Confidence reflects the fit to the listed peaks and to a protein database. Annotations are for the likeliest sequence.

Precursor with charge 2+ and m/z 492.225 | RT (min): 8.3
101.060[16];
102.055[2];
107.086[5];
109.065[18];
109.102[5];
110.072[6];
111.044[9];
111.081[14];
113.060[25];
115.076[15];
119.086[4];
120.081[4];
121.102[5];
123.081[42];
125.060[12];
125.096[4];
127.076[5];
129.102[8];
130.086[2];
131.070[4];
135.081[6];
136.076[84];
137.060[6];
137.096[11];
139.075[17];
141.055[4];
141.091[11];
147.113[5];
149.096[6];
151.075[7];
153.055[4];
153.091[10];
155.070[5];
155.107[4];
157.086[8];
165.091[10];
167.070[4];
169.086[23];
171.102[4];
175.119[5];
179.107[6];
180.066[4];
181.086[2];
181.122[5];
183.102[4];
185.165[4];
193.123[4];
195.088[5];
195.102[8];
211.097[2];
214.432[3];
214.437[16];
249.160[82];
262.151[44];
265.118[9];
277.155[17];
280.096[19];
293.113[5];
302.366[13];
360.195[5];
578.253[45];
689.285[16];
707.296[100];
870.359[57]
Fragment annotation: 175.119 = y1 +R | 262.151 = y2 +S | 578.253 = y5 +SND | 707.296 = y6 +E | 870.359 = y7 +Y | 277.155 = b2 +IY | 689.285 = y6-18 | 249.160 = a2 | 265.118 = int(YE-28) | 293.113 = int(YE) | 102.055 = immonium E | 136.076 = immonium Y
Ranking:
#1 IYESNDSR - 99%
Mods: none | Calculated mass: 982.4356 Da | Explained intensity: 51% | Bonds covered: 5 of 7 | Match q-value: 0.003

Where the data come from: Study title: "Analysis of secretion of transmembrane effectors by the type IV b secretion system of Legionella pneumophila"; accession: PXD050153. Organism of origin: Legionella pneumophila. enzyme=trypsin. The measurements used Q Exactive as the mass spectrometer and HCD for fragmentation.